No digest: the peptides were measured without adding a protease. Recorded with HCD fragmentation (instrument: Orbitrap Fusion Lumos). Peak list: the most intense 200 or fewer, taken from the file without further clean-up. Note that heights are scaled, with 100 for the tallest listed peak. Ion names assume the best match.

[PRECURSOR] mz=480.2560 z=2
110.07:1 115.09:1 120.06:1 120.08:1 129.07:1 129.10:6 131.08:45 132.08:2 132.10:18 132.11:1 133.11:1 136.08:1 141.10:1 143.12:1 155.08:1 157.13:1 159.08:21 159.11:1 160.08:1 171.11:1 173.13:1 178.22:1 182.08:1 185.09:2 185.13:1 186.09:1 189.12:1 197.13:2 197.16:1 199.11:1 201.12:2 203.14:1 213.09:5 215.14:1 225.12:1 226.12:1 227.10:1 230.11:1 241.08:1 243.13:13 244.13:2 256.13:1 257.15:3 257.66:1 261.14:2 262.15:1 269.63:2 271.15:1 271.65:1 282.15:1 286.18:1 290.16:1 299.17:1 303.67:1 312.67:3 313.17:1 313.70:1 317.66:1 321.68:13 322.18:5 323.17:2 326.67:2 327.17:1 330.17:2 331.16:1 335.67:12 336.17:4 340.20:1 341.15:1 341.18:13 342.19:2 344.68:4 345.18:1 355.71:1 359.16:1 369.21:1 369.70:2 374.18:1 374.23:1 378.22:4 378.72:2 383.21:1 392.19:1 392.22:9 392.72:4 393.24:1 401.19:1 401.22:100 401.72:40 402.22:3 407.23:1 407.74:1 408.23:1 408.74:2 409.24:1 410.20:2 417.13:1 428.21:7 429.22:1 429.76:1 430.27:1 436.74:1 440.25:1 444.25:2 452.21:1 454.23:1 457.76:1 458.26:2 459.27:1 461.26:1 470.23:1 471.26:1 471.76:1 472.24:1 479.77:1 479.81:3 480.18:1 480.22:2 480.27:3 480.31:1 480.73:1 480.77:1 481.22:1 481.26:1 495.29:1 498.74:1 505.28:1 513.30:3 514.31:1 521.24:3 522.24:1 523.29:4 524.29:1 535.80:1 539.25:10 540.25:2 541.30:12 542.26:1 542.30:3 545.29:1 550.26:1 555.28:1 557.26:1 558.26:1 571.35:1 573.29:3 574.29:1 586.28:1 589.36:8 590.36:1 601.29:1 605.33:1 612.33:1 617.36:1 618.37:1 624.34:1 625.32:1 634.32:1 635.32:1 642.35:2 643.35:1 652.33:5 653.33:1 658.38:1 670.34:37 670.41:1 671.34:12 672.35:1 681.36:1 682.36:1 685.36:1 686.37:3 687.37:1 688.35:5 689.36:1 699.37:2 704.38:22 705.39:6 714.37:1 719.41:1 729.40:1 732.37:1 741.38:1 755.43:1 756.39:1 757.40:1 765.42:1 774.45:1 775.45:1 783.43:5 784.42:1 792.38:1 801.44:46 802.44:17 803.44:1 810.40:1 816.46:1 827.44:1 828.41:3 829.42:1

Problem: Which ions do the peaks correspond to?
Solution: y1 +L (132.10), y2 +E (261.14), y3 +L (374.23), y4 +S (461.26), y5 +K (589.36), y6 +D (704.38), y7 +P (801.44), y7^2 (401.22), y8^2 +A (436.74), b2 +SA (159.08), b3 +P (256.13), b6 +DKS (586.28), b7 +L (699.37), b8 +E (828.41), y2-H2O (243.13), y5-H2O (571.35), y5-H2O^2 (286.18), y6-H2O (686.37), y7-H2O (783.43), y7-H2O^2 (392.22), b7-H2O (681.36), b7-H2O^2 (341.18), b8-H2O (810.40), a2 (131.08), internal SL-CO (173.13), internal PD-CO (185.09), internal SL (201.12), internal PD (213.09), internal DK (244.13), internal SLE (330.17), internal DKS (331.16), internal PDKS (428.21), internal DKSL (444.25), internal KSLE (458.26), internal PDKSL (541.30), internal PDKSLE (670.34), a2 isotope (132.08), y1 isotope (133.11), b2 isotope (160.08), y2 isotope (262.15), y7-H2O^2 isotope (392.72), y7^2 isotope (401.72), y7^2 2nd isotope (402.22), internal PDKS isotope (429.22), internal KSLE isotope (459.27), internal PDKSL isotope (542.30), y5 isotope (590.36), internal PDKSLE isotope (671.34), internal PDKSLE 2nd isotope (672.35), b7-H2O isotope (682.36), y6-H2O isotope (687.37), y6 isotope (705.39), y7 isotope (802.44), y7 2nd isotope (803.44), b8 isotope (829.42)

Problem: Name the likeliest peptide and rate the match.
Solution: SAPDKSLEL
Estimated confidence: confident

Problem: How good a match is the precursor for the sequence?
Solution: m/z (calc) = 480.2558; error = +0.3 ppm.

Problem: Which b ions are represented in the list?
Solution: b2, b3, b6, b7 and b8.

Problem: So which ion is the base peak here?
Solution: Assignment for m/z 401.22: y7^2, i.e. the last 7 residues (PDKSLEL), charge 2+.

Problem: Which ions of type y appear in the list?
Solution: y1, y2, y3, y4, y5, y6, y7 and y8.